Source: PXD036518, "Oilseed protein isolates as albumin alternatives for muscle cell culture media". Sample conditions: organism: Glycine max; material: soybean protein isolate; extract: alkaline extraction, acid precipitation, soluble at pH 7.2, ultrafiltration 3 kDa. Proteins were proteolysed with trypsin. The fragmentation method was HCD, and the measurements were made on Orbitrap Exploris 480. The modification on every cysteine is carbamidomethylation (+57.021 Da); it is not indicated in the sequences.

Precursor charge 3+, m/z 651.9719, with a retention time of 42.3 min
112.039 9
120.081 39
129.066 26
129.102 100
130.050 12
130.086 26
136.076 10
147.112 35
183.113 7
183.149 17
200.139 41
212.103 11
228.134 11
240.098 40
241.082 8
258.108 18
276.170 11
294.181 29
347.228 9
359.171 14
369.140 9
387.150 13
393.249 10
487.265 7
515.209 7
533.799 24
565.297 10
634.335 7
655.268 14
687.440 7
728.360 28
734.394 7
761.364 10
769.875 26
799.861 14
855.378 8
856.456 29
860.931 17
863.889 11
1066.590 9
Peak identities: 147.112 y1 +K, 347.228 y3 +TV, 687.440 y7, 799.861 y15²⁺, 863.889 y16²⁺ +Q, 228.134 b2 +NL, 129.102 y1-H2O, 130.086 y1-NH3, 855.378 y16-NH3²⁺, 200.139 a2
Best hit: NLQGENEEEDSGAIVTVK with a sodium ion in place of a proton (+21.982 Da) (unlocalised), low, 40% / anything else, low, 60%
Neutral mass: 1952.894 Da